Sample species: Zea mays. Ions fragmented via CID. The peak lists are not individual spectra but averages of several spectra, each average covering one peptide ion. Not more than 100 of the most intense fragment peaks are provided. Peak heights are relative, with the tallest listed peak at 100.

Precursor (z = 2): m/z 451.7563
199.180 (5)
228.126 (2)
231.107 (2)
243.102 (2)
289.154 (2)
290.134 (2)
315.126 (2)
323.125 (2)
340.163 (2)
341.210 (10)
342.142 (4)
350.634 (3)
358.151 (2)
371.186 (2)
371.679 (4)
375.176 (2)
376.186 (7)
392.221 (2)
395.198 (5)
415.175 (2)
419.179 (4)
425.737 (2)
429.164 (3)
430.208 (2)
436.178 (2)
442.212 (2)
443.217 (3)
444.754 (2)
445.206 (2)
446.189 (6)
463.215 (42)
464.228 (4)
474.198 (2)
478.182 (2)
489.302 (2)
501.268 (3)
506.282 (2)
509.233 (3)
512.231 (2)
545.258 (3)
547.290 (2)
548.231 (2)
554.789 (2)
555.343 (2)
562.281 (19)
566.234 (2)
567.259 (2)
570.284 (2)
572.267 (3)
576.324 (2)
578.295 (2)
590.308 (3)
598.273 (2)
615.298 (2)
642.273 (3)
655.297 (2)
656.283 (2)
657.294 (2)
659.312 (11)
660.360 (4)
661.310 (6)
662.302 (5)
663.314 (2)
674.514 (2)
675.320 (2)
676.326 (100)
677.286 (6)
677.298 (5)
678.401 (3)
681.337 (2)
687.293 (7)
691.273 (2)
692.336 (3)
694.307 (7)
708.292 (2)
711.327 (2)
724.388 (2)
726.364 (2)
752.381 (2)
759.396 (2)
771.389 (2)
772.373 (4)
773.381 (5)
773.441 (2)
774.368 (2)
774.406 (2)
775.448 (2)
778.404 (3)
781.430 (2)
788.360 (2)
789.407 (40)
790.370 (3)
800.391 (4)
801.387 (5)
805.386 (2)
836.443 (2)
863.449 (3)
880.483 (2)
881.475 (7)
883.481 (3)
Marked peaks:
| m/z | ion |
|---|---|
| 289.15 | y2 |
| 376.19 | y3 |
| 463.22 | y4 |
| 562.28 | y5 |
| 676.33 | y6 |
| 789.41 | y7 |
| 341.21 | b3 |
| 445.21 | y4-H2O |
| 446.19 | y4-NH3 |
| 545.26 | y5-NH3 |
| 771.39 | y7-H2O |
| 772.37 | y7-NH3 |
| 228.13 | int LN |
Possible sequences:
  ILNVSSNR, almost certain
Molecular formula: C37H67N13O13; Calculated monoisotopic mass: 901.4981 Da; Matched intensity: 49%